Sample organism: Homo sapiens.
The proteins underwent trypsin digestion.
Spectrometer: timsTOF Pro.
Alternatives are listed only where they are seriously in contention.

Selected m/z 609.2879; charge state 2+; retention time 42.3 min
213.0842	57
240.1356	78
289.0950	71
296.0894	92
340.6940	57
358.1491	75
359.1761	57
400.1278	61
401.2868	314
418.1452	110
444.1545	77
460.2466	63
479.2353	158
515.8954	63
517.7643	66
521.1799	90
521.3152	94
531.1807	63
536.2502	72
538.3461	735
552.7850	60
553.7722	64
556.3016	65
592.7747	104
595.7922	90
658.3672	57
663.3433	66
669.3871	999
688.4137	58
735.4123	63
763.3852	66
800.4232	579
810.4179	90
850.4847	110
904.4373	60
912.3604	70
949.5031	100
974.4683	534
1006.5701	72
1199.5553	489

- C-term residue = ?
  R, that is, arginine.

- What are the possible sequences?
    ENC(+71.04)MMHLLR | 99%

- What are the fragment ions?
  669.39 is y5; 538.35 is y4; 800.42 is y6; 974.47 is y7; 401.29 is y3; 479.24 is y7-17^2; 418.15 is b3; 521.32 is y4-17; 536.25 is y8-17^2; 289.10 is internal-NC(+71.04); 912.36 is b7-18; 400.13 is b3-18

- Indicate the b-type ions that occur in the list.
  b3.

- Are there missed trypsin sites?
  None.

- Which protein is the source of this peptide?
  Active breakpoint cluster region-related protein (ABR, Q12979), residues 754 to 762.